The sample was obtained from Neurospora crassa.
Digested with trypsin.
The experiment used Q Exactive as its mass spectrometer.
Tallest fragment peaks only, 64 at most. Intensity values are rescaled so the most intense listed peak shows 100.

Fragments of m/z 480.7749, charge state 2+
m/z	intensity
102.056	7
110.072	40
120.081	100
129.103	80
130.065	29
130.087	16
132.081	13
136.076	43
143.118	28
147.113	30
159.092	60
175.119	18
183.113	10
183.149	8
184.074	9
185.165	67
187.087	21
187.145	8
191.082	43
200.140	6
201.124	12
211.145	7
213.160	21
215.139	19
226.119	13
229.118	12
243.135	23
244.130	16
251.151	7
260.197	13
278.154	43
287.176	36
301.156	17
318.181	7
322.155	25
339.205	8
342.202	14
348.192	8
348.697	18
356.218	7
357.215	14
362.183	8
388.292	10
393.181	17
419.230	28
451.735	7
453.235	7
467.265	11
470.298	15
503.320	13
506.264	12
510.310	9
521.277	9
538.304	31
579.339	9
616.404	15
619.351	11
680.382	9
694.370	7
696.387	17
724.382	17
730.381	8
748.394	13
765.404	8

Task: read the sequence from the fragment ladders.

Precursor neutral mass is 959.535 Da (m/z 480.7749, charge state 2+).

Take water plus a proton (19.018) as the start and read the y series from the C-terminus:
y1 147.113: +128.095 = K
y2 278.154: +131.041 = M
y3 393.181: +115.027 = D
y4 506.264: +113.083 = L/I
y5 619.351: +113.087 = L/I
y6 748.394: +129.043 = E
The last y ion falls 212.15 short of MH+, which corresponds to a gap that could be L/I + V

b series, read from the N-terminus, starting from a proton (1.007):
b2 213.160: +212.153 = a gap that could be L/I + V
b3 342.202: +129.042 = E

Result: {212.153}ELLDMK, incomplete where a mass is shown. Leu and Ile weigh the same, so both are written L.

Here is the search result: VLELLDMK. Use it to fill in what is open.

212.153 = VL (calculated 212.152)
Total: 959.536 Da calculated, 959.535 Da from the precursor.

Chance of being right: 99%
What each peak is: [(147.113, "y1"), (278.154, "y2"), (393.181, "y3"), (506.264, "y4"), (619.351, "y5"), (748.394, "y6"), (213.160, "b2"), (342.202, "b3"), (129.103, "y1-H2O"), (130.087, "y1-NH3"), (730.381, "y6-H2O"), (185.165, "a2"), (102.056, "imm. E")]